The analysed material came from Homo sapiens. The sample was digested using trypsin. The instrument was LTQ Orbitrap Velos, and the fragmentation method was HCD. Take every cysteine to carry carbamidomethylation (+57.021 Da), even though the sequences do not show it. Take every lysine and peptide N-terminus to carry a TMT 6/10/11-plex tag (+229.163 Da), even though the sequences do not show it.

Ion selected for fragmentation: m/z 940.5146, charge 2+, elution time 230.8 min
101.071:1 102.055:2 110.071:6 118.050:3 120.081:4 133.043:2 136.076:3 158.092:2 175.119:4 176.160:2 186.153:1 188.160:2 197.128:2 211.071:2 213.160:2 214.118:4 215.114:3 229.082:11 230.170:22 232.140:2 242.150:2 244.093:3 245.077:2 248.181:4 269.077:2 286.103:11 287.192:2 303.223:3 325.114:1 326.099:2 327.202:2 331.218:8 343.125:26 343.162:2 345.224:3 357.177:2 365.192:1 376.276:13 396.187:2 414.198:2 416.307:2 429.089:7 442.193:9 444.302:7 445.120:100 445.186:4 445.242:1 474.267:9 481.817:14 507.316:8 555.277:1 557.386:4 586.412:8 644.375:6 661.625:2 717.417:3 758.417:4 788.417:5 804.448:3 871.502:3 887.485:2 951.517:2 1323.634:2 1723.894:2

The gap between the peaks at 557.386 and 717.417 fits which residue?
The distance between the peaks is 160.031, which fits the residue mass of cysteine (C) with carbamidomethylation, 160.031.

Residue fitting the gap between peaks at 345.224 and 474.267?
They sit 129.043 apart, and that matches glutamate (E) (residue mass 129.043).

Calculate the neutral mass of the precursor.
1879.015 Da, from (m/z − 1.00728) × 2.

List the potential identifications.
TLLCSFQVLDELGR
Estimated confidence: 99%
Next best: none close

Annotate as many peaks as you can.
101.071 imm Q
102.055 imm E
120.081 imm F
133.043 imm C(cam)
158.092 y1-NH3
175.119 y1
215.114 y2-NH3
230.170 whole tag
232.140 y2
303.223 a1
331.218 b1
345.224 y3
416.307 a2
444.302 b2
474.267 y4
557.386 b3
717.417 b4
804.448 b5
951.517 b6
1323.634 y11

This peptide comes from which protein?
Cathepsin F (CTSF, Q9UBX1), residues 103 to 116.